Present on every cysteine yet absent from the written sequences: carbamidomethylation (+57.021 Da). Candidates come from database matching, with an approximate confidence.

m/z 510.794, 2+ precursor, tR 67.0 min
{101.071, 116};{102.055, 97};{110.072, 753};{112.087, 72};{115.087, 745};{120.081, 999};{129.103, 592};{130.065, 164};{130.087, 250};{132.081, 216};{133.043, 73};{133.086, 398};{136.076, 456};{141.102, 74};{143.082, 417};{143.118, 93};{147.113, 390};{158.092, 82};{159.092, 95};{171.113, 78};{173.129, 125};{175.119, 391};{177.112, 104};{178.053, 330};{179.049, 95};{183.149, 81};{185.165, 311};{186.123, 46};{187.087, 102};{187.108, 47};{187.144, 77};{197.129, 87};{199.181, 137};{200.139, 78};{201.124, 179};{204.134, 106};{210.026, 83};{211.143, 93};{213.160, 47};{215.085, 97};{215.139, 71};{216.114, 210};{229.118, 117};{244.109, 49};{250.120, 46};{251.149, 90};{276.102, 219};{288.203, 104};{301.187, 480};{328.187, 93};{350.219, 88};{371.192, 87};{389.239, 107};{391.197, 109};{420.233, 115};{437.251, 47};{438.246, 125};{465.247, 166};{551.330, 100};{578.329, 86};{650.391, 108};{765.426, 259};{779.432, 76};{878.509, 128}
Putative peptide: [Carbamyl]-VIDVLHPGK
Confidence: 99%
Molecular formula: C46H77N13O13 | Intensity explained: 43% | Bond coverage: 8 of 8 | Species: Homo sapiens | Measured neutral mass: 1019.573 Da
Matched peaks:
{101.071, 116} [none];{102.055, 97} [none];{110.072, 753} [immonium H];{112.087, 72} [none];{115.087, 745} [a(1)];{120.081, 999} [none];{129.103, 592} [y(1)-H2O];{130.065, 164} [none];{130.087, 250} [y(1)-NH3];{132.081, 216} [none];{133.043, 73} [none];{133.086, 398} [none];{136.076, 456} [none];{141.102, 74} [none];{143.082, 417} [b(1)];{143.118, 93} [none];{147.113, 390} [y(1)];{158.092, 82} [none];{159.092, 95} [none];{171.113, 78} [none];{173.129, 125} [none];{175.119, 391} [none];{177.112, 104} [none];{178.053, 330} [none];{179.049, 95} [none];{183.149, 81} [none];{185.165, 311} [none];{186.123, 46} [y(2)-H2O];{187.087, 102} [none];{187.108, 47} [y(2)-NH3];{187.144, 77} [none];{197.129, 87} [none];{199.181, 137} [none];{200.139, 78} [none];{201.124, 179} [none];{204.134, 106} [y(2)];{210.026, 83} [none];{211.143, 93} [none];{213.160, 47} [none];{215.085, 97} [none];{215.139, 71} [none];{216.114, 210} [none];{229.118, 117} [none];{244.109, 49} [none];{250.120, 46} [none];{251.149, 90} [none];{276.102, 219} [none];{288.203, 104} [none];{301.187, 480} [y(3)];{328.187, 93} [int. IDV];{350.219, 88} [int. VLH];{371.192, 87} [b(3)];{389.239, 107} [none];{391.197, 109} [none];{420.233, 115} [y(4)-H2O];{437.251, 47} [none];{438.246, 125} [y(4)];{465.247, 166} [int. DVLH];{551.330, 100} [y(5)];{578.329, 86} [none];{650.391, 108} [y(6)];{765.426, 259} [y(7)];{779.432, 76} [none];{878.509, 128} [y(8)]

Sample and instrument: Organism: Homo sapiens. Experimental condition: material: colon tissue; method: LC-MS/MS, Q Exactive HF. Precursors were fragmented using HCD.